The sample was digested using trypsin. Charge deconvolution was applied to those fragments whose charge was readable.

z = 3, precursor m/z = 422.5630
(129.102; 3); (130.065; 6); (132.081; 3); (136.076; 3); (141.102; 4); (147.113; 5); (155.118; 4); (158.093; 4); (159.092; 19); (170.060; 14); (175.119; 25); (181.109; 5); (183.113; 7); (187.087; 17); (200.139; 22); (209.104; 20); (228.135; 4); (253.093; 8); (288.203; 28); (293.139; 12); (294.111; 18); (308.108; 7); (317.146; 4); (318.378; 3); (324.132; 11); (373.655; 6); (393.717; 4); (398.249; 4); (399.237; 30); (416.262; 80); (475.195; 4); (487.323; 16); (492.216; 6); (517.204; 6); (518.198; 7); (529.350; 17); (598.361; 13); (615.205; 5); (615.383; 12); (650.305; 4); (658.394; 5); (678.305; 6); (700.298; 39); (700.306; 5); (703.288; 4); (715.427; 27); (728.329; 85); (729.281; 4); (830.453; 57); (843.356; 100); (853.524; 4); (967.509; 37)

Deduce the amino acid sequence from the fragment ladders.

The precursor appears at m/z 422.5630 with charge 3+; its neutral mass is 1264.667 Da.

From the C-terminus, the y series, with water plus one proton (19.018) as its origin:
y1 175.119: +156.101 = R
y2 288.203: +113.084 = L/I
y3 416.262: +128.059 = Q
y4 529.350: +113.088 = L/I
y5 715.427: +186.077 = W
y6 830.453: +115.026 = D
y7 967.509: +137.056 = H
MH+ - last y ion: 298.17 = a gap of unknown composition

So far the sequence reads {298.17}HDWLQLR, with masses in place of the unread parts. Leu and Ile weigh the same, so both are written L.

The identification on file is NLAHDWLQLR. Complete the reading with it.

298.17: NLA, 298.164 by calculation
Whole peptide: calculated 1264.668 Da, measured 1264.667.

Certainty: almost certain, 99%
Fragment ions: 175.119 = y1, 288.203 = y2, 416.262 = y3, 529.350 = y4, 715.427 = y5, 830.453 = y6, 967.509 = y7, 228.135 = b2, 158.093 = y1-NH3, 398.249 = y3-H2O, 399.237 = y3-NH3, 200.139 = a2, 181.109 = internal-AH-CO, 209.104 = internal-AH, 253.093 = internal-HD, 324.132 = internal-AHD, 159.092 = Imm-W